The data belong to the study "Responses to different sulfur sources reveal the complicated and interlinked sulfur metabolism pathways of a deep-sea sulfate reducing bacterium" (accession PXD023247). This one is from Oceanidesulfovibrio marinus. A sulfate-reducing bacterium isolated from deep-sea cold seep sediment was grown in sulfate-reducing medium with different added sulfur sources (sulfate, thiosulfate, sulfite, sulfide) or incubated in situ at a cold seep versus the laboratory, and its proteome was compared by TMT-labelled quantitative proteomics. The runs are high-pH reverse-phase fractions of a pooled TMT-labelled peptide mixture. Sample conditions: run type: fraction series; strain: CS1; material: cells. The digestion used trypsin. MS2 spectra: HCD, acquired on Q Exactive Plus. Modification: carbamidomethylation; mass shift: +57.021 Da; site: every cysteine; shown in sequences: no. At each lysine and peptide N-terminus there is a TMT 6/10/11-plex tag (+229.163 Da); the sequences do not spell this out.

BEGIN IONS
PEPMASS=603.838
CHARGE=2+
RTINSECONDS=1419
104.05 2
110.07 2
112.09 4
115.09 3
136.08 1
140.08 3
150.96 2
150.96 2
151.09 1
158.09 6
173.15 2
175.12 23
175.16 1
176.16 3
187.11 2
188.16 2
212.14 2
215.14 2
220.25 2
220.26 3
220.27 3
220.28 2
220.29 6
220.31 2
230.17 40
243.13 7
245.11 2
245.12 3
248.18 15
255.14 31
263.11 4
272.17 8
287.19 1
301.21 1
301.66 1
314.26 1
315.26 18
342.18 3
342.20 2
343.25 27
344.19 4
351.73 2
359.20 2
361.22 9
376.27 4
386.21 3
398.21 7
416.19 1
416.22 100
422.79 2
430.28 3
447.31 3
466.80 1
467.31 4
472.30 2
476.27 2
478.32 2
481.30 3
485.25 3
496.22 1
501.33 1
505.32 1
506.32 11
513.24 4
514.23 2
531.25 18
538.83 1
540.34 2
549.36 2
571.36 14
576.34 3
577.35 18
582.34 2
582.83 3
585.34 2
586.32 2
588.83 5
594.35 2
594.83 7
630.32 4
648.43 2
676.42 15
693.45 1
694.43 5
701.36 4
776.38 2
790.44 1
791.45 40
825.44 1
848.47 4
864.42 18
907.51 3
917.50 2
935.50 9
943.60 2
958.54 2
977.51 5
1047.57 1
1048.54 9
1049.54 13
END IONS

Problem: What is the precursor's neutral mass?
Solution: 1205.661 Da, calculated as (m/z − 1.00728) × 2.

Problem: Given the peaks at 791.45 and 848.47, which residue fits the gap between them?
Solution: The gap amounts to 57.02; the matching residue is glycine (G) at residue mass 57.02.

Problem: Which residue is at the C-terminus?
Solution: R, arginine.

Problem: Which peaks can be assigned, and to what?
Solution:
mz,ion
416.22,y4
230.17,intact tag
791.45,b5
255.14,y2-17
343.25,b1
175.12,y1
577.35,b3
531.25,y5
864.42,y8
315.26,a1
676.42,b4
506.32,b2
935.50,b7
272.17,y2
398.21,y4-18
594.83,prec-18^2
158.09,y1-17
701.36,y7
848.47,b6
630.32,y6
112.09,immonium R-17
513.24,y5-18
342.18,y3-17
907.51,a7
514.23,y5-17
549.36,a3
359.20,y3
917.50,b7-18
478.32,a2
648.43,a4
136.08,immonium Y

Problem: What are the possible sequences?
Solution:
1) IYAVN(+0.98)GSPR | 99%

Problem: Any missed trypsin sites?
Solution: No, none.

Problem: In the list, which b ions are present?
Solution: b1, b2, b3, b4, b5, b6 and b7.

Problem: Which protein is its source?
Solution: Flavodoxin family protein (E8L03_11345, A0ABX6NFV2), residues 3 to 11 (not unique: other genes encoding it, 1).

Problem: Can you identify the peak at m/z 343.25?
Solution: The m/z 343.25 peak is b1, meaning the first residue (I), charge 1+.